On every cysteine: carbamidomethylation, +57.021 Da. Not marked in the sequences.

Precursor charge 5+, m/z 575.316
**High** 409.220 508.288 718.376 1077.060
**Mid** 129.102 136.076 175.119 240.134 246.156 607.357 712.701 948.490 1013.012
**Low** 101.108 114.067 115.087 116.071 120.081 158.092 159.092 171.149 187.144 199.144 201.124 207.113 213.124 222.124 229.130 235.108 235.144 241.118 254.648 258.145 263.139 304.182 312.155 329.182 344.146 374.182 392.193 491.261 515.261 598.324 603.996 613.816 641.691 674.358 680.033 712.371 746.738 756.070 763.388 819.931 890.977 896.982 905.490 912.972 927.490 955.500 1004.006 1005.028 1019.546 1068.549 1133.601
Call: KEAWLAIDRQGRGQVTIDDLVVYAR
Estimated confidence: near certain, 99%
Elemental formula: C127H206N38O38
Explained intensity: 76%
Bonds covered: 13 of 24
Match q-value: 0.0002
Labelled peaks:
175.119  y1 +R
246.156  y2 +A
409.220  y3 +Y
508.288  y4 +V
254.648  y4++
607.357  y5 +V
304.182  y5++
258.145  b2 +KE
329.182  b3 +A
515.261  b4 +W
927.490  b8
905.490  b16++
603.996  b16+++
641.691  b17+++ +I
1019.546  b18++ +D
680.033  b18+++
1077.060  b19++ +D
718.376  b19+++
1133.601  b20++ +L
756.070  b20+++
158.092  y1-NH3
229.130  y2-NH3
392.193  y3-NH3
491.261  y4-NH3
240.134  b2-H2O
241.118  b2-NH3
312.155  b3-NH3
896.982  b16-NH3++
1068.549  b19-NH3++
101.108  a1
171.149  internal VV-CO
199.144  internal VV
201.124  internal VT
207.113  internal YA-CO
235.108  internal YA
235.144  internal VY-CO
263.139  internal VY
344.146  internal IDD
136.076  Y immonium
159.092  W immonium

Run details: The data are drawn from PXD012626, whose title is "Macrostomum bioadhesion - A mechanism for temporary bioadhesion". Sample: Macrostomum lignano. Sample details: strain: DV1; material: tail tissue; extract: deglycosylated. The proteins were cleaved with Lys-N. Peptides were fragmented with HCD and the spectra were recorded on Q Exactive.